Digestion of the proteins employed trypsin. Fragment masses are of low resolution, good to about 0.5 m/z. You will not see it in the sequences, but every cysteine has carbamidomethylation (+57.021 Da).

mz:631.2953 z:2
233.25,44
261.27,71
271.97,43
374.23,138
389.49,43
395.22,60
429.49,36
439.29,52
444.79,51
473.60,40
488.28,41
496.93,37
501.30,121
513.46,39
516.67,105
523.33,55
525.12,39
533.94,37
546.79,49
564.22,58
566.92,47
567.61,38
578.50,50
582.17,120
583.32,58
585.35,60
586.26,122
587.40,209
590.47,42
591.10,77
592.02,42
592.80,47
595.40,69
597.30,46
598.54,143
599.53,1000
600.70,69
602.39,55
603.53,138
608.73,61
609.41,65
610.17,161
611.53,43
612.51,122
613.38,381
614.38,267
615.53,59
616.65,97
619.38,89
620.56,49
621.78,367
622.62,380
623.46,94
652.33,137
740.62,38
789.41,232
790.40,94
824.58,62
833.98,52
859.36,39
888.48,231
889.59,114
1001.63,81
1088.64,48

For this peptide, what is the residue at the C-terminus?
Arginine [R].

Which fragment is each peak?
233.25: a2; 261.27: b2; 374.23: b3; 395.22: y6²⁺; 444.79: y7²⁺; 501.30: y8²⁺; 523.33: y4; 622.62: precursor-H2O²⁺; 652.33: y5; 789.41: y6; 790.40: y6 iso1; 888.48: y7; 889.59: y7 iso1; 1001.63: y8

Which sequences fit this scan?
M[Oxidation]LIVHECMGR
Estimated probability: 0.95